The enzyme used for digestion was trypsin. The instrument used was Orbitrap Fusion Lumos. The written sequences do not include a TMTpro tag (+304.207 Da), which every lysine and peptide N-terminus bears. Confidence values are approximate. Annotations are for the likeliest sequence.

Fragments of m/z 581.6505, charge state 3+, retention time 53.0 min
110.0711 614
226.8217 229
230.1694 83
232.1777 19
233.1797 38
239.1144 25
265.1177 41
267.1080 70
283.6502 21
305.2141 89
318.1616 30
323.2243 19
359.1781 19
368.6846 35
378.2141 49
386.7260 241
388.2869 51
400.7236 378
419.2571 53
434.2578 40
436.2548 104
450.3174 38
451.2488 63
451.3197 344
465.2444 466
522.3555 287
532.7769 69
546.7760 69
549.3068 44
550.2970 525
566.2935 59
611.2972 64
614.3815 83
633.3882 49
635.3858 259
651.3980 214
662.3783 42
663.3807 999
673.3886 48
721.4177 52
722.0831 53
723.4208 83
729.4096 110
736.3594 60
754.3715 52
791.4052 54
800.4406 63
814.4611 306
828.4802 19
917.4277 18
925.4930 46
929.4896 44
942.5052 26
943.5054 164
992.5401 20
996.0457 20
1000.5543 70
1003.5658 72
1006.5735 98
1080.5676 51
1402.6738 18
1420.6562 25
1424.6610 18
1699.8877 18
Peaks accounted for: 110.0711 [imm. H]; 239.1144 [int. HE-CO]; 267.1080 [int. HE]; 305.2141 [whole tag]; 400.7236 [b4++]; 436.2548 [b1]; 451.3197 [y1]; 465.2444 [b5++]; 522.3555 [y2]; 546.7760 [b6++]; 550.2970 [b2]; 611.2972 [b7++]; 633.3882 [y3-H2O]; 635.3858 [a3]; 651.3980 [y3]; 663.3807 [b3]; 800.4406 [b4]; 814.4611 [y4]; 925.4930 [y5-H2O]; 929.4896 [b5]; 943.5054 [y5]; 1080.5676 [y6]
ID: MNLHEYQ[+0.9840]AK, probability 0.75 or MNIHEYQ[+0.9840]AK, probability 0.25
I/L variants: identical fragment masses.
Neutral mass: 1741.930 Da